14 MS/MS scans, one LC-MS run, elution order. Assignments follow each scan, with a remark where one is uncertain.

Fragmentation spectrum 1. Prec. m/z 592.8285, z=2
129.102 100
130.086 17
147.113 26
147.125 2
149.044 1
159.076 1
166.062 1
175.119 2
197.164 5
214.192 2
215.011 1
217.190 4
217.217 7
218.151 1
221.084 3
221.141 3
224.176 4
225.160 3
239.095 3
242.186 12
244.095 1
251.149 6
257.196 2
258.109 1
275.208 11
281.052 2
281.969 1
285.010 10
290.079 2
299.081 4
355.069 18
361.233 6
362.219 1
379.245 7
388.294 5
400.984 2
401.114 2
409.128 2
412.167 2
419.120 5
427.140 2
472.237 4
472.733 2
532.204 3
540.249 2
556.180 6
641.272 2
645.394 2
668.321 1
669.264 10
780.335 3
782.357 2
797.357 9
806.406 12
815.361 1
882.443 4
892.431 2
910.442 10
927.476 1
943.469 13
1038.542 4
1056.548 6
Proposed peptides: {"KLHC[+58.0055]QELKK": "90%"}
What each peak is: y1-H2O at 129.102; y1-NH3 at 130.086; y1 at 147.113; a2 at 214.192; b2-H2O at 224.176; b2-NH3 at 225.160; b2 at 242.186; int LH at 251.149; y2-H2O at 257.196; int QE at 258.109; y2 at 275.208; int C[+58.0055]Q at 290.079; int HC[+58.0055] at 299.081; b3-H2O at 361.233; b3-NH3 at 362.219; b3 at 379.245; y3 at 388.294; int C[+58.0055]QE-H2O at 401.114; int LHC[+58.0055] at 412.167; int C[+58.0055]QE at 419.120; int HC[+58.0055]Q at 427.140; y7++ at 472.237; int C[+58.0055]QEL at 532.204; int HC[+58.0055]QE at 556.180; y5 at 645.394; b5 at 668.321; b6-NH3 at 780.335; b6 at 797.357; y6 at 806.406; a7 at 882.443; b7-H2O at 892.431; b7 at 910.442; y7 at 943.469; b8 at 1038.542; y8 at 1056.548

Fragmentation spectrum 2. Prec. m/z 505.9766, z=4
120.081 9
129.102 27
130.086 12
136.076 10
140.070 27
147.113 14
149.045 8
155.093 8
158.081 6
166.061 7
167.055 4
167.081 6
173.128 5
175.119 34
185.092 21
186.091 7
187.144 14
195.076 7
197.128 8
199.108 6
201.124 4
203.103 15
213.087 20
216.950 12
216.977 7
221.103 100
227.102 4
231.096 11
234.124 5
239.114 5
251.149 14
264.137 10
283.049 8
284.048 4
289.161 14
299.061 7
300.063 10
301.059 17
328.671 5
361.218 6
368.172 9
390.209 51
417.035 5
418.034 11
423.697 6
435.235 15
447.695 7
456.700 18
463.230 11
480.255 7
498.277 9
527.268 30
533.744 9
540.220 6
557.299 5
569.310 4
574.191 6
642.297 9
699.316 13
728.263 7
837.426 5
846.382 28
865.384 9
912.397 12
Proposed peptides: {"SSTHC[+58.0055]PGPETEGPNAHSVR": "90%"}
What each peak is: y1 at 175.119; y3 at 361.218; y4 at 498.277; y5 at 569.310; b5 at 574.191; b7 at 728.263; y8 at 837.426

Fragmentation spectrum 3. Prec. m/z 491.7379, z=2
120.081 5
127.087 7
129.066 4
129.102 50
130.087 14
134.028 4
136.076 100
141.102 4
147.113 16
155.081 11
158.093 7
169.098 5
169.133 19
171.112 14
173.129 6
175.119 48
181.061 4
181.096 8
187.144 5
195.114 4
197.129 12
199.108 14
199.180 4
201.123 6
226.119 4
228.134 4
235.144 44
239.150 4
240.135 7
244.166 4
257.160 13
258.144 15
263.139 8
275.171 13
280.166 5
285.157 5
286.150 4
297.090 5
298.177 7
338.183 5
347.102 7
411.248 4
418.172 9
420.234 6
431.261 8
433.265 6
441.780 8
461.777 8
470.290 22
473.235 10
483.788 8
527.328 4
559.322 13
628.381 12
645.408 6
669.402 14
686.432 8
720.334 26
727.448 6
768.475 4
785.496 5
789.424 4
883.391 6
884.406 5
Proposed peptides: {"VYC[+58.0055]GAGVQK": "90%"}
What each peak is: y1-H2O at 129.102; y1-NH3 at 130.087; imm(Y) at 136.076; y1 at 147.113; int AGV at 228.134; a2 at 235.144; y2-H2O at 257.160; y2-NH3 at 258.144; b2 at 263.139; y2 at 275.171; y6++ at 280.166; int GVQ at 285.157; int C[+58.0055]GAG at 347.102; y4 at 431.261; y6 at 559.322; y7 at 720.334; y8 at 883.391

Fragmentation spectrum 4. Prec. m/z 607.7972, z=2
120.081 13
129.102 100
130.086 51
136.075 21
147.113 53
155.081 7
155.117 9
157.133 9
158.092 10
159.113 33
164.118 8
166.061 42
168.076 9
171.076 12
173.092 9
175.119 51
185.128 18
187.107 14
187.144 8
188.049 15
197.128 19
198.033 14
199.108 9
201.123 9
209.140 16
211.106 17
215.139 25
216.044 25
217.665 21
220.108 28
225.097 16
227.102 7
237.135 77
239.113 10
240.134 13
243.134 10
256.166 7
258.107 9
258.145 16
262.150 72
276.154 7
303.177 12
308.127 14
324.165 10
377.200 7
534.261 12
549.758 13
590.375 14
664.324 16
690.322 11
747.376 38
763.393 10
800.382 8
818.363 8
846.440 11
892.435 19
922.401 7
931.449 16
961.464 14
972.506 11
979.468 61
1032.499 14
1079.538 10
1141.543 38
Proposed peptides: {"SVIDHQGAVC[+58.0055]K": "90%"}
What each peak is: y1-H2O at 129.102; y1-NH3 at 130.086; y1 at 147.113; a2 at 159.113; b2 at 187.107; y2 at 308.127; b5-H2O at 534.261; y7 at 800.382

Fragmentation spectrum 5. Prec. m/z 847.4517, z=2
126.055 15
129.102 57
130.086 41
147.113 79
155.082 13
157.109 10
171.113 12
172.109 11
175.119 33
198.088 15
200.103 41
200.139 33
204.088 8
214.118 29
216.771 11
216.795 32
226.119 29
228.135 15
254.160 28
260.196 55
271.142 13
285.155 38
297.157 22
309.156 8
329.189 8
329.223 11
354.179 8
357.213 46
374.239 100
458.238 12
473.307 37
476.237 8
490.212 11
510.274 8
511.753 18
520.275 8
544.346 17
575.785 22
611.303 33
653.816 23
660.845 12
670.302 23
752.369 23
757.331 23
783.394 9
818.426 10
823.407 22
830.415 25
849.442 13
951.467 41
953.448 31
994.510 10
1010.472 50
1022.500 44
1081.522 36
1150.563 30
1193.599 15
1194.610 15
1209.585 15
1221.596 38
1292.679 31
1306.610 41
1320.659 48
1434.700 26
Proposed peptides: {"RPGGPTGEAQAQAVNIK": "99%"}
What each peak is: y1-H2O at 129.102; y1-NH3 at 130.086; y1 at 147.113; int PG at 155.082; int AV at 171.113; int AQ-CO at 172.109; int AQ at 200.103; int NI-CO at 200.139; int VN at 214.118; int NI at 228.135; b2 at 254.160; y2 at 260.196; int AQA at 271.142; int AVN at 285.155; int PGGP at 309.156; y3-NH3 at 357.213; y3 at 374.239; y4 at 473.307; b10++ at 476.237; b11++ at 511.753; y5 at 544.346; b12++ at 575.785; b13++ at 611.303; b14++ at 660.845; b8 at 752.369; b9 at 823.407; b10 at 951.467; a11 at 994.510; b11 at 1022.500; b12 at 1150.563; a13 at 1193.599; a13 iso1 at 1194.610; b13 at 1221.596; b14 at 1320.659; b15 at 1434.700

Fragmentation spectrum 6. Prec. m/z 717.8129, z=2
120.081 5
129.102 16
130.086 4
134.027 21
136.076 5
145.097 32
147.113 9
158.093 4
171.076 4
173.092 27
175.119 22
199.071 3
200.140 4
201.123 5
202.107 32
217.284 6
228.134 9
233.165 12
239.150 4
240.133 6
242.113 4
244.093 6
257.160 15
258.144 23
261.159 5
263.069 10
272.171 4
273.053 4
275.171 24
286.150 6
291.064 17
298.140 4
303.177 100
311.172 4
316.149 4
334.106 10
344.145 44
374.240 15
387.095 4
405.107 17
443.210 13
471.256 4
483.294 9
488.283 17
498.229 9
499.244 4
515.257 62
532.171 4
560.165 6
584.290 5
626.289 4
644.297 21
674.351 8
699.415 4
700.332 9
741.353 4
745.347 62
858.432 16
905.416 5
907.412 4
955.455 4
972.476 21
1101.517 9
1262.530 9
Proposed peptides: {"TAC[+58.0055]ENLTEPDQR": "90%"}
What each peak is: a2 at 145.097; y1-NH3 at 158.093; b2 at 173.092; y1 at 175.119; int NL-CO at 200.140; int NL at 228.134; int EN at 244.093; int C[+58.0055]E-CO at 263.069; int C[+58.0055]E-H2O at 273.053; y2-NH3 at 286.150; int C[+58.0055]E at 291.064; y2 at 303.177; b3 at 334.106; int C[+58.0055]EN-H2O at 387.095; int C[+58.0055]EN at 405.107; y4-NH3 at 498.229; y4 at 515.257; b5-NH3 at 560.165; y5-H2O at 626.289; y5 at 644.297; y6 at 745.347; y7 at 858.432; y8-NH3 at 955.455; y8 at 972.476; y9 at 1101.517; y10 at 1262.530

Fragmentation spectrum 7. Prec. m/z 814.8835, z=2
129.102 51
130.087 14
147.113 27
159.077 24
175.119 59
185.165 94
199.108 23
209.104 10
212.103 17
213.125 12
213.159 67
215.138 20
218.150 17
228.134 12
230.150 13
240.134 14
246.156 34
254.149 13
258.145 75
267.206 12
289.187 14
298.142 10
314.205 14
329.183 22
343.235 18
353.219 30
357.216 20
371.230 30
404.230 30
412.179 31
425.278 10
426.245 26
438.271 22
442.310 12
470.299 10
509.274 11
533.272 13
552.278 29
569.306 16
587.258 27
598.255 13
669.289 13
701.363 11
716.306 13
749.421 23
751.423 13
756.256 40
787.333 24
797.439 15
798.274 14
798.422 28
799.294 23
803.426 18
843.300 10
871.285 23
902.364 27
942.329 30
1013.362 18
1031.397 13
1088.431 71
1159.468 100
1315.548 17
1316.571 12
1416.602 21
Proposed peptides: {"VLTGVAGEDAEC[+58.0055]HAAK": "90%"}
What each peak is: y1-H2O at 129.102; y1-NH3 at 130.087; y1 at 147.113; int TG at 159.077; a2 at 185.165; int HA at 209.104; b2 at 213.159; int LT at 215.138; y2 at 218.150; int GVA at 228.134; int TGV-H2O at 240.134; int TGV at 258.145; y3 at 289.187; b3 at 314.205; int TGVA at 329.183; a4 at 343.235; b4-H2O at 353.219; b4 at 371.230; y4 at 426.245; b5 at 470.299; y5 at 587.258; y6 at 716.306; y7 at 787.333; y8 at 902.364; y9 at 1031.397; y10 at 1088.431; y11 at 1159.468; y13 at 1315.548; y14 at 1416.602

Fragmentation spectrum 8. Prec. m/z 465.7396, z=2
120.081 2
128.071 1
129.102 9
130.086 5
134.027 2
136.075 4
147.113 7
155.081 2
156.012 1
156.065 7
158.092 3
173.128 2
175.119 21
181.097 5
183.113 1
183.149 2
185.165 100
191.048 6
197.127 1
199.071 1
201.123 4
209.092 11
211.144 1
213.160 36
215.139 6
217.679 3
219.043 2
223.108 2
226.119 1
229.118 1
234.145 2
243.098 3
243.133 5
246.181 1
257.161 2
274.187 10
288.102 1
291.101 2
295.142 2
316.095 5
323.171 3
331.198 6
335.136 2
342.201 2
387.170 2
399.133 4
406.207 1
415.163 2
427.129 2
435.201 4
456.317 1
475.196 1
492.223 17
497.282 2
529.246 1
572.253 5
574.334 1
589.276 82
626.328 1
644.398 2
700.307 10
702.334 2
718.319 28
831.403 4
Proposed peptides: {"VIEPGC[+58.0055]VR": "90%"}
What each peak is: int PG at 155.081; y1-NH3 at 158.092; y1 at 175.119; a2 at 185.165; int GC[+58.0055]-CO at 191.048; b2 at 213.160; int IE-CO at 215.139; int GC[+58.0055] at 219.043; int IE at 243.133; y2-NH3 at 257.161; y2 at 274.187; y5++ at 295.142; int PGC[+58.0055] at 316.095; b3 at 342.201; int PGC[+58.0055]V at 415.163; y3 at 435.201; y4-NH3 at 475.196; y4 at 492.223; y5-NH3 at 572.253; y5 at 589.276; y6-H2O at 700.307; y6 at 718.319; y7 at 831.403

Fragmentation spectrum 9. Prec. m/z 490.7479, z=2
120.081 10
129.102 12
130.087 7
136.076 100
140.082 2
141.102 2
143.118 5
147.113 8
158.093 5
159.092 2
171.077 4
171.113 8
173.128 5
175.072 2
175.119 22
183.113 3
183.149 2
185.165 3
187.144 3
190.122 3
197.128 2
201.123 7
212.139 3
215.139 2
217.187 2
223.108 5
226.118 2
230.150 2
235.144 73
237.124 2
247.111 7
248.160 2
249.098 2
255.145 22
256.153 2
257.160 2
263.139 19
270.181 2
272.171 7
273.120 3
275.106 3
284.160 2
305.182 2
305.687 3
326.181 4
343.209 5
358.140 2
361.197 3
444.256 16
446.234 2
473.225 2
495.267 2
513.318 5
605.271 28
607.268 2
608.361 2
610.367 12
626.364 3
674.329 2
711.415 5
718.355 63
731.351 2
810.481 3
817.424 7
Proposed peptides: {"YVLC[+58.0055]TAPR": "90%"}
What each peak is: imm(Y) at 136.076; y1-NH3 at 158.093; y1 at 175.119; a2 at 235.144; int LC[+58.0055]-CO at 247.111; y2-NH3 at 255.145; b2 at 263.139; y2 at 272.171; int LC[+58.0055] at 275.106; y3-NH3 at 326.181; y3 at 343.209; y4 at 444.256; y5 at 605.271; y6 at 718.355; y7 at 817.424

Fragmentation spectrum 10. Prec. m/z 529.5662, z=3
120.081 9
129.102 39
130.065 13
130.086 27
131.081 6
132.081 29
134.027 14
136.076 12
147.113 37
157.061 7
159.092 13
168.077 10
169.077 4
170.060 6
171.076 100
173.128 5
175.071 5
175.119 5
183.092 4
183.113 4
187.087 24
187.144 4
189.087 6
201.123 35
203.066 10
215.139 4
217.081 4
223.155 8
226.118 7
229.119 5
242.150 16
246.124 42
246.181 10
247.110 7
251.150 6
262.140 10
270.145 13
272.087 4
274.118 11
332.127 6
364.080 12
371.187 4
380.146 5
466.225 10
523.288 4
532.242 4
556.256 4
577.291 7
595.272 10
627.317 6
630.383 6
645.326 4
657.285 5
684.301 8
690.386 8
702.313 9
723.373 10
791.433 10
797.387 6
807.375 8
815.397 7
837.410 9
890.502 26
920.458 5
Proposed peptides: {"SWSDC[+58.0055]LNKEGFDK": "90%"}
What each peak is: imm(F) at 120.081; y1-H2O at 129.102; y1-NH3 at 130.086; y1 at 147.113; imm(W) at 159.092; a2 at 246.124; y2 at 262.140; b2 at 274.118; int SDC[+58.0055] at 364.080; y4 at 466.225; y9++ at 556.256; y5 at 595.272; y11++ at 657.285; y6 at 723.373; y7 at 837.410

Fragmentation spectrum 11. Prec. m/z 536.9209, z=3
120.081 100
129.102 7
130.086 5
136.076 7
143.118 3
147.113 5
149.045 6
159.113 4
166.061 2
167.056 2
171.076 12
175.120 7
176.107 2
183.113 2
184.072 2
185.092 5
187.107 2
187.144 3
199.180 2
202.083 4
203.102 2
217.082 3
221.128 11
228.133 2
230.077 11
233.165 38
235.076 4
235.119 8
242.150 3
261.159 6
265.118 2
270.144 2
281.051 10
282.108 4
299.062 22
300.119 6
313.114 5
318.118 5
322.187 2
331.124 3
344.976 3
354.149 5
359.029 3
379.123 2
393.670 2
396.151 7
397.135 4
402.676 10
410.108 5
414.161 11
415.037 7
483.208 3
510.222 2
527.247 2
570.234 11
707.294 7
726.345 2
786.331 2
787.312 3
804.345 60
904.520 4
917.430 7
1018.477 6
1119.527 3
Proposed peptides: {"FLNDTTLPHSC[+58.0055]FR": "90%"}
What each peak is: imm(F) at 120.081; y1 at 175.120; int TT-H2O at 185.092; int ND-CO at 202.083; int TT at 203.102; int DT at 217.082; int LN at 228.133; int ND at 230.077; a2 at 233.165; int PH at 235.119; b2 at 261.159; int NDT-H2O at 313.114; y2 at 322.187; int NDT at 331.124; y5++ at 354.149; y6-H2O++ at 393.670; y6++ at 402.676; y4 at 570.234; y5 at 707.294; y6-H2O at 786.331; y6-NH3 at 787.312; y6 at 804.345; y7 at 917.430; y8 at 1018.477; y9 at 1119.527

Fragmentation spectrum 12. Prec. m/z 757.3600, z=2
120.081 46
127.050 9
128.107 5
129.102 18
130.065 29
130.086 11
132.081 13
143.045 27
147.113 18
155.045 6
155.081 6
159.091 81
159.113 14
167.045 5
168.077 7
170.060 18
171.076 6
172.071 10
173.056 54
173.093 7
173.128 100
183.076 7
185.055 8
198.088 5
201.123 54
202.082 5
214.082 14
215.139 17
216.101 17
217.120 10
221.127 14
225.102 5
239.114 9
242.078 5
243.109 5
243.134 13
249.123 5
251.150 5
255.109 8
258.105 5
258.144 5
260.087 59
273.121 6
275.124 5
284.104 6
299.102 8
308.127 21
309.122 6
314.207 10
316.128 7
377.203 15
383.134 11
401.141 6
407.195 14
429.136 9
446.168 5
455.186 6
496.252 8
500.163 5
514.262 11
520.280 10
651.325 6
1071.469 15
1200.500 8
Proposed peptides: {"SILEGSDEYLVC[+58.0055]K": "90%"}
What each peak is: y1-H2O at 129.102; y1-NH3 at 130.086; y1 at 147.113; a2 at 173.128; b2 at 201.123; int GSD-H2O at 242.078; int GSD at 260.087; y2 at 308.127; b3 at 314.207; y3 at 407.195; y4 at 520.280; y9 at 1071.469; y10 at 1200.500

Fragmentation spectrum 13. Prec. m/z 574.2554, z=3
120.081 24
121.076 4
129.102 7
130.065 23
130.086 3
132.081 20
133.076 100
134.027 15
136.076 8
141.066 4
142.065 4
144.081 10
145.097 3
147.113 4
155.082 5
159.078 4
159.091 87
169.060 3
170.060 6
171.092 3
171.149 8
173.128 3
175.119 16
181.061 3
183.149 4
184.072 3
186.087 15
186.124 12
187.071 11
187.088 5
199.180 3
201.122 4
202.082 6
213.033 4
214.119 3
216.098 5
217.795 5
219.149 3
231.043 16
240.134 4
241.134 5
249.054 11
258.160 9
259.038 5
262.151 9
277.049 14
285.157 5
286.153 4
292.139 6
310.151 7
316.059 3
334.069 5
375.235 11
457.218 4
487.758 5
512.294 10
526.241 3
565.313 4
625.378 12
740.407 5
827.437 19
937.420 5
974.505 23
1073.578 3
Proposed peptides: {"C[+58.0055]DGEANVFSDLHSLR": "90%"}
What each peak is: imm(F) at 120.081; a1 at 134.027; y1 at 175.119; a2 at 249.054; b2-H2O at 259.038; b2 at 277.049; int ANV at 285.157; b3-H2O at 316.059; b3 at 334.069; y3 at 375.235; y8++ at 487.758; y4 at 512.294; y5 at 625.378; y6 at 740.407; y7 at 827.437; y8 at 974.505; y9 at 1073.578

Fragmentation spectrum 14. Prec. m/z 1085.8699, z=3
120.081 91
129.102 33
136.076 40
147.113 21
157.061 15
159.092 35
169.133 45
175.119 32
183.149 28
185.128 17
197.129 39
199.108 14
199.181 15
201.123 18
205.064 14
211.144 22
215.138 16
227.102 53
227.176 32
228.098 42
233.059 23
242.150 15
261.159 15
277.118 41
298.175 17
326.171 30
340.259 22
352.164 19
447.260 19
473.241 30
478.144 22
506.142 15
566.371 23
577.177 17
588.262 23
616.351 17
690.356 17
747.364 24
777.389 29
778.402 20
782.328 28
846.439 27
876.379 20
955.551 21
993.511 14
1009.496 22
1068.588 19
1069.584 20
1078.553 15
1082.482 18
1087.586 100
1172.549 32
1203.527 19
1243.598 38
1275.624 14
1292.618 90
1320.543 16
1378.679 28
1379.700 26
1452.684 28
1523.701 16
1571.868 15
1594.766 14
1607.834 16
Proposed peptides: {"FGGQLLSFDIGDQPVFEIPLSNVSQC[+58.0055]TTGK": "60%"}
What each peak is: imm(F) at 120.081; y1-H2O at 129.102; y1 at 147.113; b6 at 616.351; y7 at 782.328; b10 at 1078.553; y10 at 1082.482; y12 at 1292.618; b13 at 1378.679

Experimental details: The material is from Mus musculus. Recorded for this sample: strain: E14 embryonic stem cells; material: cells; treatment: bait: 3HA-Ssrp1; extract: anti-HA immunoprecipitation. Proteins were proteolysed with trypsin. Recorded with HCD fragmentation (instrument: Q Exactive).